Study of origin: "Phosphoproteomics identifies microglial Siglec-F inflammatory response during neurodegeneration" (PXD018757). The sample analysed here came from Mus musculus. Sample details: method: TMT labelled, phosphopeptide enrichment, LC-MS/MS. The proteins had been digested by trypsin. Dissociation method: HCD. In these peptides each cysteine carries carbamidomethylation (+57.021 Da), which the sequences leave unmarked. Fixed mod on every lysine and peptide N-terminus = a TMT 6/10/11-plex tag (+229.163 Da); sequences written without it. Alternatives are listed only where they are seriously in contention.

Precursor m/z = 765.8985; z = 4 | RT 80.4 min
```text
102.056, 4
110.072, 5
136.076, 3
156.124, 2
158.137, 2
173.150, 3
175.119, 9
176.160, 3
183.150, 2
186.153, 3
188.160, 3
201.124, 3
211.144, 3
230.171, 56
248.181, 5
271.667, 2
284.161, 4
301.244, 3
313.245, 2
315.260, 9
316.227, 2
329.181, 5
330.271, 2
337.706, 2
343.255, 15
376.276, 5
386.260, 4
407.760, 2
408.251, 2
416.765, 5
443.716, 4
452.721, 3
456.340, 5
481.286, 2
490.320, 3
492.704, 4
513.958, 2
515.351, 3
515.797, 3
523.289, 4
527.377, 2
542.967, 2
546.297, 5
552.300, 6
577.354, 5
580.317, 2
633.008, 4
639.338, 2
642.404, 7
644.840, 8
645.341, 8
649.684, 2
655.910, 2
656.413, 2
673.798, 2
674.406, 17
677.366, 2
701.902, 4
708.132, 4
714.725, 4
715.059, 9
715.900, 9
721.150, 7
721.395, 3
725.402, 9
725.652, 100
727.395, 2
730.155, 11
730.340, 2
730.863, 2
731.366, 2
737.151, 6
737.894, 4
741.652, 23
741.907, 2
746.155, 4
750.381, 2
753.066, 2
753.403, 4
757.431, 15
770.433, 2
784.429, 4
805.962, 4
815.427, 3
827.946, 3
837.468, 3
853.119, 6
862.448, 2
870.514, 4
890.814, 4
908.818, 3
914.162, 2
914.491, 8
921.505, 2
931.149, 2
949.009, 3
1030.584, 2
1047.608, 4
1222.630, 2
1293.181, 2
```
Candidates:
1. IIADDLM[Oxidation]KQGDEES[Phospho]ENSVKR: leaning, 80%
2. IIADDLM[Oxidation]KQGDEESENS[Phospho]VKR: doubtful, 20%
Measured neutral mass: 3059.565 Da
Peak identities, taking the likeliest candidate:
mz,ion
102.056,immonium E
175.119,y1
230.171,tag ion
315.260,a1
316.227,y3(2+)
343.255,b1
407.760,y5-H2O(2+)
408.251,y5-NH3(2+)
416.765,y5(2+)
456.340,b2
481.286,y6(2+)
515.351,y2-NH3
515.797,y7-H3PO4(2+)
527.377,b3
580.317,y8-H3PO4(2+)
642.404,b4
644.840,y9-H3PO4(2+)
645.341,y9-H3PO4(2+) M+1
730.863,y11-H3PO4(2+)
731.366,y11-H3PO4(2+) M+1
757.431,b5
870.514,b6
1030.584,y7-H3PO4